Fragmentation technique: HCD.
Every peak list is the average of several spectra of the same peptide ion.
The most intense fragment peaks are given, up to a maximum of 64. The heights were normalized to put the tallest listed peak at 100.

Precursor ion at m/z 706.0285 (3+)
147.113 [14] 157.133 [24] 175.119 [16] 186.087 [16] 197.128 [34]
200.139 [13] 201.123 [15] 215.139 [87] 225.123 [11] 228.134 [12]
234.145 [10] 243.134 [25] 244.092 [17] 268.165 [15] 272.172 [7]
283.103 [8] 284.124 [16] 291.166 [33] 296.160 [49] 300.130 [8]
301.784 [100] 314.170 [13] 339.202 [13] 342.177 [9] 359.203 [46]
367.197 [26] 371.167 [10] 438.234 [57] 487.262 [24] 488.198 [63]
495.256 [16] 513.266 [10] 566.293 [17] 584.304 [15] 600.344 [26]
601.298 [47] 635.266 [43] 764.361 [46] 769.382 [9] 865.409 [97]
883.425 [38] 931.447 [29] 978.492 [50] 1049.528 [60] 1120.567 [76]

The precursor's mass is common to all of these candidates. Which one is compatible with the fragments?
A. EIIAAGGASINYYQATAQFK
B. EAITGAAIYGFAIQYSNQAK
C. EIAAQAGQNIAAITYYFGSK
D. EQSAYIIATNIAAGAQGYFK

Choice C (EIAAQAGQNIAAITYYFGSK). Tally of matched b and y ions: 2 for A, 2 for B, 16 for C and 2 for D.

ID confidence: confident, 99%
Assignments: y1 147.113, y2 234.145, y3 291.166, y4 438.234, y5 601.298, y6 764.361, y7 865.409, y8 978.492, y9 1049.528, y10 1120.567, b2 243.134, b3 314.170, b5 513.266, b6 584.304, b8 769.382, b9 883.425, b2-H2O 225.123, b3-H2O 296.160, b4-H2O 367.197, b5-H2O 495.256, b6-H2O 566.293, a2 215.139, int GQ 186.087, int NI-CO 200.139, int NI 228.134, int GQN 300.130, int AAQA 342.177, int AGQN 371.167